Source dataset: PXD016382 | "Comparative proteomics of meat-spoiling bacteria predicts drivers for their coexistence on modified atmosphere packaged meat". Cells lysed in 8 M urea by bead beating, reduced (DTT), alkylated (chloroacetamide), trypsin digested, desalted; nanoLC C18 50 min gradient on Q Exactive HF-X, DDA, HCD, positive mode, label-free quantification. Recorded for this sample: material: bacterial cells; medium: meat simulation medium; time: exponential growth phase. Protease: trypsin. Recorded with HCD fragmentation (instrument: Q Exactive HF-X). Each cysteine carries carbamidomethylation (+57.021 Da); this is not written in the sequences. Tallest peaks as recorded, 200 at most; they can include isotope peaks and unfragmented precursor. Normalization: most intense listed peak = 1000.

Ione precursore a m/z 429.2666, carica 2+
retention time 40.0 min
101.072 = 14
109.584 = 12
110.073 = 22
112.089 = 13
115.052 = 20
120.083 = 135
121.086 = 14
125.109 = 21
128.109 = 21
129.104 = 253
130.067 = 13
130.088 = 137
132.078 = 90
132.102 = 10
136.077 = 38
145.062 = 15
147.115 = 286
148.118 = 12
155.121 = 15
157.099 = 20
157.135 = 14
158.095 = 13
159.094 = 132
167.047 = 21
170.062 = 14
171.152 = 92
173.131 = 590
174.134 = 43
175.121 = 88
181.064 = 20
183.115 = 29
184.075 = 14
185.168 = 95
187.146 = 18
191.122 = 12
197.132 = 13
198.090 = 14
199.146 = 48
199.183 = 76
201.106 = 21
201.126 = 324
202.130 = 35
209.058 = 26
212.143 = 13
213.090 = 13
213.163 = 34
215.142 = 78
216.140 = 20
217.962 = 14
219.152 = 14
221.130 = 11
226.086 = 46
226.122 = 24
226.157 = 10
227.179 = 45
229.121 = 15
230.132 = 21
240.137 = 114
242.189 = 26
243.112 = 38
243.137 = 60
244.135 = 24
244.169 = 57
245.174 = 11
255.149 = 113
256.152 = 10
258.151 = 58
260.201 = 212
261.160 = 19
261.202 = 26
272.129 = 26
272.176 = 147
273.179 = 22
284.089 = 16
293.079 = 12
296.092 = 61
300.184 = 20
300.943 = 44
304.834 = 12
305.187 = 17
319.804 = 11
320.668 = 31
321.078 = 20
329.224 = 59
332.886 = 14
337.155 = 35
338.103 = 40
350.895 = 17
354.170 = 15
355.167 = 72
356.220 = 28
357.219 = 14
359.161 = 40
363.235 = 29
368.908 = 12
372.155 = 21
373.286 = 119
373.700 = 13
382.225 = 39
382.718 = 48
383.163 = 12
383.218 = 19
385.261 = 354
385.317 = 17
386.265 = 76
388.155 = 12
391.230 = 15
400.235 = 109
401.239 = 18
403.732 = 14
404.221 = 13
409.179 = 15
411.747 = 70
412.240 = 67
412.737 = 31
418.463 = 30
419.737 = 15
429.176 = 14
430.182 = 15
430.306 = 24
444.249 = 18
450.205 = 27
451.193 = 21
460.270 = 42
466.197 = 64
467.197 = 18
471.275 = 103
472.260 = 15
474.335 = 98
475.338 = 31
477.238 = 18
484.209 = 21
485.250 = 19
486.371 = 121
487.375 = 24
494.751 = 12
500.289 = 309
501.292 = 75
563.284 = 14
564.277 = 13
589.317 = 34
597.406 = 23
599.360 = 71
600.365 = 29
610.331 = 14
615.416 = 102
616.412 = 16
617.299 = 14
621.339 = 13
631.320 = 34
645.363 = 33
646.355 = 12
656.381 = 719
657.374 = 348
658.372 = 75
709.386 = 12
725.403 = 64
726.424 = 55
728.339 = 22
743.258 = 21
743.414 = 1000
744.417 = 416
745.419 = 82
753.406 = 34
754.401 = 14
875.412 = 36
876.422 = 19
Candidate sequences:
- NQELLLK 90%
Theoretical neutral mass: 856.5018 Da | Error: +19.6 ppm | Bonds covered: 5 of 6 | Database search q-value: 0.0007 | From protein: Patatin-like phospholipase family protein (RAK27_17120, A0AAW9KE15) | Taxon: Carnobacterium maltaromaticum | Order not shown by the fragments: N1-Q2
Fragment matches: Q immonium 101.072, y1-H2O 129.104, y1-NH3 130.088, y1 147.115, y1+i 148.118, b2-NH3 226.086, y2-H2O 242.189, b2 243.112, y2 260.201, y2+i 261.202, y6-H2O^2 363.235, b3 372.155, y3 373.286, y4 486.371, y4+i 487.375, y5-H2O 597.406, y5 615.416
Likely also present: ISGVDIPR, 2+, precursor 428.75. Ions: y1 175.121, b2 201.126, y2 272.176, b4 357.219, y3 385.261, y4 500.289, y5 599.360, y6 656.381, y7 743.414